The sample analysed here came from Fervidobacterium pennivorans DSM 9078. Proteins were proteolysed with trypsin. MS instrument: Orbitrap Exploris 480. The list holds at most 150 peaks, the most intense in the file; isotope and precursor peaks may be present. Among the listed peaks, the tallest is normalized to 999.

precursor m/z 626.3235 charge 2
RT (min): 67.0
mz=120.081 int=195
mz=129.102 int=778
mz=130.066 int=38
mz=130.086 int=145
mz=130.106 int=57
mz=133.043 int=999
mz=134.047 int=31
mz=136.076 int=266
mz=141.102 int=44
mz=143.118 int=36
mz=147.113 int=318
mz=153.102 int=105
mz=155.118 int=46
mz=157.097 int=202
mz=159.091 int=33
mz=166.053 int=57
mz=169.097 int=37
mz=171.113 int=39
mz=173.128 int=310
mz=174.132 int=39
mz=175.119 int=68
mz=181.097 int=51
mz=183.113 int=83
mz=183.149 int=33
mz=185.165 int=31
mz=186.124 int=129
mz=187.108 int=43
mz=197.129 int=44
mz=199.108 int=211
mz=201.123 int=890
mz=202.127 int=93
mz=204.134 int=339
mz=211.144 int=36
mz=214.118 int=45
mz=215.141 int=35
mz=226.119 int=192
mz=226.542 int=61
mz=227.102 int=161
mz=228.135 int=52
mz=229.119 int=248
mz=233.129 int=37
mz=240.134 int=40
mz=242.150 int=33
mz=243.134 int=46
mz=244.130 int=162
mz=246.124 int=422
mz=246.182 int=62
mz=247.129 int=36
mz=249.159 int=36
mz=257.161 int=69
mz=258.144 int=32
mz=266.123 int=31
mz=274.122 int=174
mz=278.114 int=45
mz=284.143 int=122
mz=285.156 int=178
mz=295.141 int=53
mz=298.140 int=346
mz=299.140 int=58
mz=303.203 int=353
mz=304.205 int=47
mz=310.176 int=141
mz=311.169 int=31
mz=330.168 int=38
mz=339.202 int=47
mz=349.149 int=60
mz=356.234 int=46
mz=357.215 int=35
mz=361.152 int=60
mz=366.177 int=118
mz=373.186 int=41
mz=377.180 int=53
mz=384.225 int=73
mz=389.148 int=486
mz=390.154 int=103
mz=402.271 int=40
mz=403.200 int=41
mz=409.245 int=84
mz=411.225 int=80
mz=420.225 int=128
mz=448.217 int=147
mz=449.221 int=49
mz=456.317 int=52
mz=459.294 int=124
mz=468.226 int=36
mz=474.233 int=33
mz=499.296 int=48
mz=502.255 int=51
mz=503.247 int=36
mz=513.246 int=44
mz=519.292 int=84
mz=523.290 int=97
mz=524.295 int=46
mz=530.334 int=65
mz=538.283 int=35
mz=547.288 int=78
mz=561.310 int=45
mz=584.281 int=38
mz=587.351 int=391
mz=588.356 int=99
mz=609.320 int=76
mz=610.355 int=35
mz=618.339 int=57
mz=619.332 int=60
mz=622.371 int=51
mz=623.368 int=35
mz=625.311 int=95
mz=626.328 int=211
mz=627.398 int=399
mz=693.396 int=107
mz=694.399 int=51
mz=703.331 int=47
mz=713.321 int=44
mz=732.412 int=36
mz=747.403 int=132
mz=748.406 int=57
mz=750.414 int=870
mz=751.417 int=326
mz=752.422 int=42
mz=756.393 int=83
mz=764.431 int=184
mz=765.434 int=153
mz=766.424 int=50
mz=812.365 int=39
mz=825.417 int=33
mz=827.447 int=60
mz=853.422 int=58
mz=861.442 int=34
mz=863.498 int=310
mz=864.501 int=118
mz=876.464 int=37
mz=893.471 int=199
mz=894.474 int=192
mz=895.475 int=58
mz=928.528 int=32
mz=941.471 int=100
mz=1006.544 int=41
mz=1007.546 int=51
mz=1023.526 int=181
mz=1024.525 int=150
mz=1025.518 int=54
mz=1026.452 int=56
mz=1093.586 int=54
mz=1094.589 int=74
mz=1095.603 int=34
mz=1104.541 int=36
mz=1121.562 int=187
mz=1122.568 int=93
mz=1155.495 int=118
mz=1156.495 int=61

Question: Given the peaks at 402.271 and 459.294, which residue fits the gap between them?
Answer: Spacing 57.023 -> glycine (G), residue mass 57.021.

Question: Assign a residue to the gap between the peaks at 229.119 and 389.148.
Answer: The match is cysteine (C) with carbamidomethylation: gap 160.029, residue mass 160.031.

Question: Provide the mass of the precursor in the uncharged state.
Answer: 1250.632 Da, which is the difference m/z − 1.00728 multiplied by 2.

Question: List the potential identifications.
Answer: DLC(cam)IYGAGVVGK
Reliability: 0.99
Lower-ranked matches: none

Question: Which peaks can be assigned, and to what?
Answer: immonium C(cam) (133.043), a2 (201.123), y8 (750.414), y1-H2O (129.102), b3 (389.148), y7 (587.351), y3 (303.203), y2 (204.134), y8 M+1 (751.417), y1 (147.113), y9 (863.498), immonium Y (136.076), b2 (229.119), p++ (626.328), y10 (1023.526), internal-GAGV (285.156), y10 M+1 (1024.525), y1-NH3 (130.086), y2-H2O (186.124), y5 (459.294), y9 M+1 (864.501), b3 M+1 (390.154), y7 M+1 (588.356), a2 M+1 (202.127), y6 (530.334), a3 (361.152), internal-YGAG (349.149), y1-H2O M+1 (130.106), internal-AGV (228.135), y3 M+1 (304.205), y2-NH3 (187.108), y8 M+2 (752.422), y4 (402.271), immonium C(cam) M+1 (134.047)
Probably co-isolated: GVSLEAAVNYVK [z=2] - b2 (157.097), b3 (244.130), y2 (246.182), b4 (357.215), y3 (409.245), y4 (523.290), y6 (693.396), y7 (764.431), y8 (893.471), y10 (1093.586)